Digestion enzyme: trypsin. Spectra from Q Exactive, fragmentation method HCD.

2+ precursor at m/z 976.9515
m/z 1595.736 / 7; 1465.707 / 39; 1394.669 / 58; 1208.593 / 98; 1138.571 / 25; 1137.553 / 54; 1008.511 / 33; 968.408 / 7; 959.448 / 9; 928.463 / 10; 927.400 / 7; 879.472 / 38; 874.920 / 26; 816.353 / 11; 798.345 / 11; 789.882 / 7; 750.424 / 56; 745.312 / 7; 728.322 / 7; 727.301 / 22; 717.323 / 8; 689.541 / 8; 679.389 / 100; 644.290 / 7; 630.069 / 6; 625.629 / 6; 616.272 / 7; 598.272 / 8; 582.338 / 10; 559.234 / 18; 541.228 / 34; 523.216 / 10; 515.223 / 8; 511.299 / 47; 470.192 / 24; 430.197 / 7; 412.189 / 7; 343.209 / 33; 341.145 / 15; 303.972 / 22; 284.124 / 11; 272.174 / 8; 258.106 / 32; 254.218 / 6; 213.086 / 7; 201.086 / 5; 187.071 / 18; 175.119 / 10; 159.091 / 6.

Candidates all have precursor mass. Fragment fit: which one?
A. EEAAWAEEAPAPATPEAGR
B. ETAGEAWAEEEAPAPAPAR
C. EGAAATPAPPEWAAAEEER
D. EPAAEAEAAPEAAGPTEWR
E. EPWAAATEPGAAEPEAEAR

B - ETAGEAWAEEEAPAPAPAR. Count of matched b and y ions: 1 for A, 15 for B, 4 for C, 1 for D and 1 for E.

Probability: 99%
Peak identities: 159.09 [imm(W)], 175.12 [y1+], 187.07 [int. GE], 201.09 [int. EA], 213.09 [b2-H2O+], 258.11 [int. AGE], 284.12 [b3-H2O+], 341.15 [b4-H2O+], 343.21 [y3+], 470.19 [b5-H2O+], 511.30 [y5+], 541.23 [b6-H2O+], 559.23 [b6+], 582.34 [y6+], 679.39 [y7+], 717.32 [a7+], 727.30 [b7-H2O+], 745.31 [b7+], 750.42 [y8+], 798.35 [b8-H2O+], 816.35 [b8+], 879.47 [y9+], 1008.51 [y10+], 1137.55 [y11+], 1208.59 [y12+], 1394.67 [y13+], 1465.71 [y14+]